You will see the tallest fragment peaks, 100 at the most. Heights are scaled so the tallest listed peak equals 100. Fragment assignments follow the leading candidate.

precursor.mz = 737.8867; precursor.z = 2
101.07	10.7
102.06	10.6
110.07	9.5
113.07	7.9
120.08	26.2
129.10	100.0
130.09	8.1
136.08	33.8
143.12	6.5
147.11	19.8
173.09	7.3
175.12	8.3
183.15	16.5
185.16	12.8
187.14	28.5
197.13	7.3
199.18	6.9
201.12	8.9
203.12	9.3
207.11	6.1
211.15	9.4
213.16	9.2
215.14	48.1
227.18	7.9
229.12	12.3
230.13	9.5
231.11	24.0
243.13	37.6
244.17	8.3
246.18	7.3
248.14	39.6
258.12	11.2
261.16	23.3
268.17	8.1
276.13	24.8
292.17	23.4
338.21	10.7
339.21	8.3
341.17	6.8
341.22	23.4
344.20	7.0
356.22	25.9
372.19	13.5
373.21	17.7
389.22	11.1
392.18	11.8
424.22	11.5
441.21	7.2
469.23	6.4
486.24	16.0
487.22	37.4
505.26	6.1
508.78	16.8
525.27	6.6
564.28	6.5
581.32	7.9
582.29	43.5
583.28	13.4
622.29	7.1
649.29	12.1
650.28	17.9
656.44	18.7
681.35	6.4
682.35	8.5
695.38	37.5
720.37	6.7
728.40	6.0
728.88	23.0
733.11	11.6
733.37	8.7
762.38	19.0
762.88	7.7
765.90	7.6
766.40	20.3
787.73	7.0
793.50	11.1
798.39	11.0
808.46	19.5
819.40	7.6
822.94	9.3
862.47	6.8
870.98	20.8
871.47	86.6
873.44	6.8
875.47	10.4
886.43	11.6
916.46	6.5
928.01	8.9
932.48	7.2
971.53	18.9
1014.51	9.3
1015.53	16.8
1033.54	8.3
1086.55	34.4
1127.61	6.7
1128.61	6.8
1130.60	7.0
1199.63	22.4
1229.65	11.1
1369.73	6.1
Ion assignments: 261.16: y2 +KN, 424.22: y3 +Y, 525.27: y4 +T, 582.29: y5 +G, 695.38: y6 +I, 808.46: y7 +I, 971.53: y8 +Y, 1086.55: y9 +D, 1199.63: y10 +I, 276.13: b2 +QF, 389.22: b3 +I, 564.28: y5-H2O, 258.12: b2-H2O, 372.19: b3-NH3, 486.24: b4-H2O, 487.22: b4-NH3, 649.29: b5-H2O, 650.28: b5-NH3, 762.38: b6-H2O, 875.47: b7-H2O, 932.48: b8-H2O, 1033.54: b9-H2O, 101.07: a1, 248.14: a2, 728.88: p-H2O 2+, 392.18: internal IDY, 505.26: internal IDYI, 120.08: F immonium, 136.08: Y immonium
Top candidate: QFIDYIIGTYKN, 0.99
PTMs: none
Monoisotopic mass: 1473.7504 Da
Precursor mass error: +5.7 ppm
Intensity explained: 36%
Cleavages seen: 9 of 11
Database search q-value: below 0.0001
Protein: Intermediate filament protein:ATP/GTP-binding site motif A (P-loop):AAA ATPase (MMP0676, Q6LZF3)
Protein positions: 454-465
Organism: Methanococcus maripaludis
Measured neutral mass: 1473.759 Da
Likely interfering peptide: EILLPLGAGAFIKAEAQNPEK, 3+, precursor 737.08. Ions: 147.11: y1, 243.13: b2, 356.22: b3, 373.21: y3, 886.43: y8, 1127.61: y10

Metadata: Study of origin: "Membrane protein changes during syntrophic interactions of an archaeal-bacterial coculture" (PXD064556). Species listed for the study: Nitratidesulfovibrio vulgaris str. Hildenborough and Methanococcus maripaludis S2. Experimental condition: treatment: monoculture; material: whole cells; medium: CCMA medium, anaerobic, 37 °C; time: stationary phase. Proteins were cut into peptides with trypsin. Tandem mass spectra were obtained on Orbitrap Exploris 480 by means of HCD fragmentation.